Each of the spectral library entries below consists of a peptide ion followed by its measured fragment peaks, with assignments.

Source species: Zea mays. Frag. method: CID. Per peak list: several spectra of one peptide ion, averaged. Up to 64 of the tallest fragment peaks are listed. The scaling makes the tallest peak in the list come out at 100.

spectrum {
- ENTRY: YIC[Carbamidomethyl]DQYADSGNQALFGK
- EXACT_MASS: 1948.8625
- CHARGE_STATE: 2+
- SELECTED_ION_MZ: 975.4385
249.154 / 24 "a2",
351.196 / 81 "y3",
404.116 / 34 "int. C[Carbamidomethyl]DQ",
437.177 / 50 "b3",
464.279 / 54 "y4",
535.315 / 43 "y5",
552.203 / 44 "b4",
567.177 / 39 "int. C[Carbamidomethyl]DQY",
569.231 / 27,
638.215 / 19,
652.266 / 20,
663.373 / 25 "y6",
681.262 / 38,
777.413 / 23 "y7",
815.328 / 29 "a6",
828.842 / 29 "y15-NH3++",
834.435 / 55 "y8",
837.352 / 100 "y15++",
843.322 / 81 "b6",
914.358 / 46 "b7",
921.466 / 63 "y9",
966.419 / 28 "precursor-H2O++",
966.917 / 51 "precursor-NH3++",
1029.385 / 34 "b8",
1036.491 / 84 "y10",
1107.528 / 100 "y11",
1270.591 / 48 "y12"
}
Conf.: firm, 99%

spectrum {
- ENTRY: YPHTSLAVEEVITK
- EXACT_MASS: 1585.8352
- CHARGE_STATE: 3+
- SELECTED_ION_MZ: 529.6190
215.135 / 9 "int. IT",
245.119 / 13,
261.118 / 13 "b2",
332.094 / 15,
332.137 / 8,
340.146 / 9,
361.241 / 14 "y3",
375.228 / 13,
386.190 / 13,
409.227 / 10 "y7++",
424.196 / 11,
444.245 / 9,
457.234 / 10,
460.311 / 15 "y4",
482.258 / 10,
502.181 / 9,
508.945 / 11,
535.292 / 9,
536.268 / 12 "int. PHTSL",
551.258 / 11,
554.273 / 10,
558.259 / 7 "a5",
562.273 / 11,
568.199 / 8,
568.243 / 17 "b5-H2O",
572.276 / 8,
586.260 / 9 "b5",
589.293 / 8,
589.353 / 25 "y5",
591.624 / 10,
599.332 / 8,
607.306 / 14 "int. PHTSLA",
655.819 / 17,
657.294 / 23,
663.263 / 12,
663.309 / 12,
671.344 / 16 "a6",
681.326 / 23 "b6-H2O",
683.316 / 7,
699.344 / 28 "b6",
700.335 / 31,
700.375 / 40 "y6-H2O",
701.362 / 12 "y6-NH3",
714.327 / 15,
715.795 / 11,
718.388 / 100 "y6",
725.370 / 7,
737.257 / 12,
739.855 / 11,
745.302 / 11,
752.372 / 8 "b7-H2O",
753.367 / 32,
754.409 / 8,
770.367 / 91 "b7",
794.411 / 14,
799.443 / 7 "y7-H2O",
810.432 / 12,
817.450 / 56 "y7",
821.446 / 8,
831.428 / 11,
869.429 / 23 "b8",
881.481 / 8,
999.463 / 8,
1001.458 / 8
}
Conf.: firm, 99%

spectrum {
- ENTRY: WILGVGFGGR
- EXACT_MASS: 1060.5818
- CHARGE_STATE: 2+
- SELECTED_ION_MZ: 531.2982
198.125 / 1,
200.141 / 1,
228.153 / 1,
249.141 / 1,
255.142 / 5,
272.134 / 3 "y3-NH3",
272.170 / 24 "a2",
275.125 / 1,
289.156 / 1 "y3",
300.167 / 4 "b2",
301.169 / 4,
327.194 / 2 "int. LGVG",
368.233 / 1,
398.179 / 1,
436.225 / 1 "y4",
459.201 / 1,
470.261 / 1 "b4",
472.343 / 1,
493.243 / 21 "y5",
495.244 / 3,
522.777 / 3 "precursor-NH3++",
592.313 / 7 "y6",
594.315 / 4,
632.309 / 2 "y7-NH3",
649.331 / 52 "y7",
744.409 / 1,
745.406 / 2,
747.402 / 1,
751.356 / 1,
762.243 / 1,
762.361 / 2,
762.413 / 100 "y8",
772.396 / 3,
785.501 / 3,
813.414 / 1,
831.509 / 1,
850.440 / 1,
858.480 / 2 "y9-NH3",
875.498 / 16 "y9",
877.495 / 4,
914.545 / 2,
930.509 / 2,
931.490 / 3
}
Conf.: firm, 99%

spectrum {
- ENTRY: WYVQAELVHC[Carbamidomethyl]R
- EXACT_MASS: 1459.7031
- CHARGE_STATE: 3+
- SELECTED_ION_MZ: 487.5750
299.166 / 21 "int. VQA",
322.148 / 28 "a2",
335.144 / 18 "y2",
350.145 / 19 "b2",
383.208 / 17,
391.189 / 12 "int. YVQ",
472.202 / 72 "y3",
474.198 / 9,
481.887 / 16 "precursor-NH3+++",
482.224 / 18 "precursor-NH3+++ M+1",
497.736 / 31 "y8-H2O++",
512.239 / 12,
527.273 / 13,
551.313 / 11,
556.276 / 13 "y9++",
560.244 / 9 "b4-NH3",
571.268 / 62 "y4",
624.349 / 52,
629.293 / 11 "y10-NH3++",
640.333 / 16,
680.364 / 13,
684.355 / 57 "y5",
685.348 / 25 "y5 M+1",
728.354 / 10,
760.315 / 15 "b6-NH3",
813.393 / 58 "y6",
823.379 / 9,
878.452 / 12,
884.436 / 100 "y7",
981.506 / 12,
995.459 / 20 "y8-NH3",
1012.485 / 57 "y8"
}
Conf.: firm, 99%